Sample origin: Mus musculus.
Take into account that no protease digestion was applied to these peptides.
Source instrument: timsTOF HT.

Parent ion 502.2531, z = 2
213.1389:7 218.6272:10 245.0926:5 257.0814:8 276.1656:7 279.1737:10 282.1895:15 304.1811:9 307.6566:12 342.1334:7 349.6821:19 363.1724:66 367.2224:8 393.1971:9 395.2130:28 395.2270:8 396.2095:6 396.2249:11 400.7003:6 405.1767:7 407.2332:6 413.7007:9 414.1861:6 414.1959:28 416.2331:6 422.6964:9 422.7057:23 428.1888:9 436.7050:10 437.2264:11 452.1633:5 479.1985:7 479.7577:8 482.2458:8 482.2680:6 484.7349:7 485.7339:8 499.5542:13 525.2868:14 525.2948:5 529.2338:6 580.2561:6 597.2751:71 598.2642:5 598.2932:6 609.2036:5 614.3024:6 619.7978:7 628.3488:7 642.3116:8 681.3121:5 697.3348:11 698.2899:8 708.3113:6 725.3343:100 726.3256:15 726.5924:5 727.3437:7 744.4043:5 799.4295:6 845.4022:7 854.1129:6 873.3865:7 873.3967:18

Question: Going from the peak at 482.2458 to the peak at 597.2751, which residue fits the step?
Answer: The gap comes to 115.0293. The residue that fits is aspartate (D), residue mass 115.0269.

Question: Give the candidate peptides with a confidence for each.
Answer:
  RTHSDQFL - 98%

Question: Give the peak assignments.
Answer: 279.1737 = y2, 363.1724 = b6++, 367.2224 = a3, 395.2130 = b3, 407.2332 = y3, 428.1888 = b7-NH3++, 436.7050 = b7++, 482.2458 = b4, 580.2561 = b5-NH3, 597.2751 = b5, 697.3348 = a6, 708.3113 = b6-NH3, 725.3343 = b6